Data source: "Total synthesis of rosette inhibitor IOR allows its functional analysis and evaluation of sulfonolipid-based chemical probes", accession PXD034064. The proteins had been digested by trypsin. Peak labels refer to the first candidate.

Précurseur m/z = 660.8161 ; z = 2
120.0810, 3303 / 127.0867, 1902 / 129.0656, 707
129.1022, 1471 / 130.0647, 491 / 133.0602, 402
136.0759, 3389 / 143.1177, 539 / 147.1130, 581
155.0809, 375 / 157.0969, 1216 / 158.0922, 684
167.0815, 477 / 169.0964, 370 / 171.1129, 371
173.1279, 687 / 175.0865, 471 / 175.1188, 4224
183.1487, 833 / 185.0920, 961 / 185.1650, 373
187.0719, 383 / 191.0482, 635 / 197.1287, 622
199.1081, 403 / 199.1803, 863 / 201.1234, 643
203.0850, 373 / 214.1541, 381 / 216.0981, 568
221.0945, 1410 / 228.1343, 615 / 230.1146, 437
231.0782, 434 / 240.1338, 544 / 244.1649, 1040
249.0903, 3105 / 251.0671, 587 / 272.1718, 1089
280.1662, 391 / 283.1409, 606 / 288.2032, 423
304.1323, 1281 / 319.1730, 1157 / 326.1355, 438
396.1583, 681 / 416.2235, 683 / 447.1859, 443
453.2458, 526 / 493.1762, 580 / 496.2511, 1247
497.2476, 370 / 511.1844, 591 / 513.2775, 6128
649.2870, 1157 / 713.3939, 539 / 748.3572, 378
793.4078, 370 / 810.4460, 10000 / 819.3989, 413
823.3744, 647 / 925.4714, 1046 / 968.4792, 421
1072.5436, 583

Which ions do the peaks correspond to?
y1+ = 175.12, y3+ = 319.17, y4+ = 416.22, y5+ = 513.28, y7+ = 713.39, y8+ = 810.45, y9+ = 925.47, y10+ = 1072.54, b2+ = 249.09, b3+ = 396.16, b4+ = 511.18, y1-NH3+ = 158.09, y5-NH3+ = 496.25, b2-CH4SO+ = 185.09, b2-H2O+ = 231.08, b4-CH4SO+ = 447.19, b4-H2O+ = 493.18, a2+ = 221.09, PG-CO internal = 127.09, PG internal = 155.08, SL-CO internal = 173.13, SL internal = 201.12, imm(F) = 120.08

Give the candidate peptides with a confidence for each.
M[+15.9949]TFDPSLPPGSR
ID confidence: almost certain

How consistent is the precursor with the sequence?
The mass error is -0.3 ppm, as the calculated m/z is 660.8163.